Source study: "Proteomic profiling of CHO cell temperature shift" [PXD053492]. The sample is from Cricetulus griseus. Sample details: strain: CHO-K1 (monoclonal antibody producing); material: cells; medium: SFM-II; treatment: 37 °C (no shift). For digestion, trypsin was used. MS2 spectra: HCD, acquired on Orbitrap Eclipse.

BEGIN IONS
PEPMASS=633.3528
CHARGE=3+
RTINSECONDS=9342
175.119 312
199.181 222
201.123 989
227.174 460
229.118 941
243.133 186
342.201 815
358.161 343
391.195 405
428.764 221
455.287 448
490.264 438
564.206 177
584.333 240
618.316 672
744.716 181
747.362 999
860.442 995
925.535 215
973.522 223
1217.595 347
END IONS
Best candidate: DLLLLLDEILEQVTDR
Confidence in the match: very high
Could also be: none in contention
PTMs: none
Calculated monoisotopic mass: 1897.0408 Da
Mass error: -2.2 ppm
Bond coverage: 11 of 15
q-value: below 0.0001
Neutral mass: 1897.037 Da
Assignments: y6 (747.362); y7 (860.442); a2 (201.123); b2 (229.118); b3 (342.201); y5 (618.316); int LL (227.174); b4 (455.287); y4 (490.264); y3 (391.195); y10 (1217.595); int LDE (358.161); y1 (175.119); y8 (973.522); int LL-CO (199.181); b8 (925.535); int EI (243.133)